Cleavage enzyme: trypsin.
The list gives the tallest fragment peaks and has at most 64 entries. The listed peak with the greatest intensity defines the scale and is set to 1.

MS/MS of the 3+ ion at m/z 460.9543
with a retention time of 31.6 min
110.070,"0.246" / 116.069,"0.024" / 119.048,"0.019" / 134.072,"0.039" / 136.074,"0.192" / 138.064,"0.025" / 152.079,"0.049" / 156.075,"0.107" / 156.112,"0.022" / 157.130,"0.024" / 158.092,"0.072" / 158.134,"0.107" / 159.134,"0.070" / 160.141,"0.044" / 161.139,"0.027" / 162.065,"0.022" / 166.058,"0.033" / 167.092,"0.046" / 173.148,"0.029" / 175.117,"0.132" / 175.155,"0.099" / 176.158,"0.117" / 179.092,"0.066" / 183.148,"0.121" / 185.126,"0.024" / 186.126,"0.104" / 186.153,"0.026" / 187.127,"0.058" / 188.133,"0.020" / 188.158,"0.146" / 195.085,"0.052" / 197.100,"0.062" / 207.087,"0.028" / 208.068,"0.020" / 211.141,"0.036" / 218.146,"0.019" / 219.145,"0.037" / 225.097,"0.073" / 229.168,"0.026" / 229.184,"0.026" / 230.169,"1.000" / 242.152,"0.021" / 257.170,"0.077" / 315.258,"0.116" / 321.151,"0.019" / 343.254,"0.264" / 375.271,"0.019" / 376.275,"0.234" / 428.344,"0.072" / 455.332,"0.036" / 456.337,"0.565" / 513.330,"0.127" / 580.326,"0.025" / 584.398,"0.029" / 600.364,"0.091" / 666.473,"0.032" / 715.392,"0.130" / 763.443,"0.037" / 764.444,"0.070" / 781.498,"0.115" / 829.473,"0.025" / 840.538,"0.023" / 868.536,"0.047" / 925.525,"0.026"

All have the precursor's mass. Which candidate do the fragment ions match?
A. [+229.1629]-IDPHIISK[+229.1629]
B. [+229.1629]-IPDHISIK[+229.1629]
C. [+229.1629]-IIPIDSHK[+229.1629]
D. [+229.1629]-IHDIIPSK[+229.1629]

Chosen: C ([+229.1629]-IIPIDSHK[+229.1629]).

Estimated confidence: 90%
Ions assigned:
- 110.07: H immonium
- 230.17: intact tag
- 257.17: y2++
- 315.26: a1
- 343.25: b1
- 376.28: y1
- 428.34: a2
- 456.34: b2
- 513.33: y2
- 600.36: y3
- 666.47: b4
- 715.39: y4
- 781.50: b5
- 840.54: a6
- 868.54: b6
- 925.53: y6